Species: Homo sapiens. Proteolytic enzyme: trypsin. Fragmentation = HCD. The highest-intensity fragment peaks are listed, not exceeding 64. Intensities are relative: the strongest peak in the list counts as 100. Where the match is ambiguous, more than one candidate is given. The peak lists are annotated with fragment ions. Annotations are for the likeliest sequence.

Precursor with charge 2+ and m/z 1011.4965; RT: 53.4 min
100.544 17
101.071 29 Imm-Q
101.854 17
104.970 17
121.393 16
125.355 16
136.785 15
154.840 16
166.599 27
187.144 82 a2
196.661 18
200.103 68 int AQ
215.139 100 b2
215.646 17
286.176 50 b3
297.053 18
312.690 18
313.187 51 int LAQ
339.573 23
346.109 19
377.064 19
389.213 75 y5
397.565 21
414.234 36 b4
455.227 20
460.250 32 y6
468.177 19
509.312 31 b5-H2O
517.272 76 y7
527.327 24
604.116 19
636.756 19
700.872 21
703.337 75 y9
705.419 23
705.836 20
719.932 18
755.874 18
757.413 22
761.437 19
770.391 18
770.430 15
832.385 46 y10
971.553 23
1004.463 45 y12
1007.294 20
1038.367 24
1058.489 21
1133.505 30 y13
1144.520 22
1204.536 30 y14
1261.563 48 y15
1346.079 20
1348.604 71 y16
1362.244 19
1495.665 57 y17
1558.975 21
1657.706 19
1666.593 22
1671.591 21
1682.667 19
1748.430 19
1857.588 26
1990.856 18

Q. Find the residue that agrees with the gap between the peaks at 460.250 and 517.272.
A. Gap of 57.022 observed, consistent with residue mass 57.021 for glycine (G).

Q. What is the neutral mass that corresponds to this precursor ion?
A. Mass (neutral) 2020.978 Da, computed as (m/z − 1.00728) × 2.

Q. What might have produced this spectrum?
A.
#1 TLAQLFSGAQ[+0.9840]TAEGEGAGGGAK [confident]

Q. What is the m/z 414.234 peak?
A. The signal at m/z 414.234 corresponds to b4, namely the first 4 residues (TLAQ), charge 1+.

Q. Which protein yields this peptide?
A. Myosin-2 (MYH2, Q9UKX2), residues 619 to 640.

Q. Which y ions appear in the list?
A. y5, y6, y7, y9, y10, y12, y13, y14, y15, y16 and y17.